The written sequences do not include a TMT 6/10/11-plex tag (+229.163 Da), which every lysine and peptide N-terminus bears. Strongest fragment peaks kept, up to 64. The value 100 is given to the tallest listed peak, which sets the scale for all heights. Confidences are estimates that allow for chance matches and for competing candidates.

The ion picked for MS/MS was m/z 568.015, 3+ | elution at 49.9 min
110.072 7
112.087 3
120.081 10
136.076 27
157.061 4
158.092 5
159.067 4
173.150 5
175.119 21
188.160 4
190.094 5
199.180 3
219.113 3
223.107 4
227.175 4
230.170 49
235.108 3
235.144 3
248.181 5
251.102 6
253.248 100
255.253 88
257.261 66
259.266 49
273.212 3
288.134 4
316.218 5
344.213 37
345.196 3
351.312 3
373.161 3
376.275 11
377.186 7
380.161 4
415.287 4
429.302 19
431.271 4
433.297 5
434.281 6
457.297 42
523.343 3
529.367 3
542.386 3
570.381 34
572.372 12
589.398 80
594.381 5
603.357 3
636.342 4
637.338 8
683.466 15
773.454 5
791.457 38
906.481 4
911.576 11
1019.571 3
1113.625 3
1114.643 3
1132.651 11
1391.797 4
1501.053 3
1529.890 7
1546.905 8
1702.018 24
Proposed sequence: NIILLDSDGKR
Match confidence: 99%
Modified residues: only the fixed ones
Calculated monoisotopic mass: 1701.0191 Da
Cleavages seen: 8 of 10
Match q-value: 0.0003
Residues the ladder does not order: S7-D8, G9-K10
Matched peaks: 112.087 is immonium R-NH3 | 158.092 is y(1)-NH3 | 175.119 is y(1) | 230.170 is cleaved tag | 316.218 is a(1) | 344.213 is b(1) | 429.302 is a(2) | 457.297 is b(2) | 542.386 is a(3) | 570.381 is b(3) | 572.372 is y(3)-NH3 | 589.398 is y(3) | 683.466 is b(4) | 791.457 is y(5) | 906.481 is y(6) | 911.576 is b(6) | 1019.571 is y(7) | 1113.625 is b(8) | 1114.643 is y(8)-H2O | 1132.651 is y(8) | 1702.018 is precursor

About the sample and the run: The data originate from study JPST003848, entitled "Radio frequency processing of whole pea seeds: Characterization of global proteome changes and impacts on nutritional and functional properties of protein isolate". The specimen is from Lathyrus oleraceus subsp. oleraceus. Conditions of this sample: material: seed protein isolate. Proteolysis: trypsin. Instrument of acquisition: Q Exactive.